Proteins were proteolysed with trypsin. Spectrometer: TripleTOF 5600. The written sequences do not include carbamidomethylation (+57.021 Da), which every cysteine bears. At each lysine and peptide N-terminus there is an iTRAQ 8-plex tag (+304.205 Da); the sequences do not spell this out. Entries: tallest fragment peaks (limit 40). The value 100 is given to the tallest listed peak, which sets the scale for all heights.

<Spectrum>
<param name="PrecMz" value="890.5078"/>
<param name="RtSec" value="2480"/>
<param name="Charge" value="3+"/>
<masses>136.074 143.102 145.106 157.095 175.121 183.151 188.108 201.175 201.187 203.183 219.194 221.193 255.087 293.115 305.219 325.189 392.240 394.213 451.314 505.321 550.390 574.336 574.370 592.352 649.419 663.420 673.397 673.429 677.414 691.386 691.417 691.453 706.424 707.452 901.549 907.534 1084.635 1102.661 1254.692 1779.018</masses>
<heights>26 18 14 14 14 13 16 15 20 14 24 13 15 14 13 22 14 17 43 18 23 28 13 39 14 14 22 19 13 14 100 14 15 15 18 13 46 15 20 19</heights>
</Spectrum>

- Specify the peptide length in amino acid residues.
  The peptide is 19 residues long.

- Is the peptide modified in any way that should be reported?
  No modification to report.

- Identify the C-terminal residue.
  Lysine, K.

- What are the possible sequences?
  1) SISVPINSIISPSYEEVVK (confident)

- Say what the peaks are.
  451.314 = y1; 550.390 = y2; 907.534 = y5; 1254.692 = y8; 392.240 = b1; 505.321 = b2; 592.352 = b3; 691.417 = b4; 901.549 = b6; 1102.661 = b8; 574.336 = b3-18; 673.429 = b4-18; 1084.635 = b8-18; 136.074 = immonium Y

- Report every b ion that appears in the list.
  b1, b2, b3, b4, b6 and b8.

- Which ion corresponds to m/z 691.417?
  The identity of the m/z 691.417 peak is b4: the first 4 residues (SISV), charge 1+.

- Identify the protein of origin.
  J domain-containing protein (Ahy_A02g006731, A0A445EB96), residues 278 to 296.

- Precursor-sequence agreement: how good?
  Expected m/z 890.5122; deviation -5.0 ppm.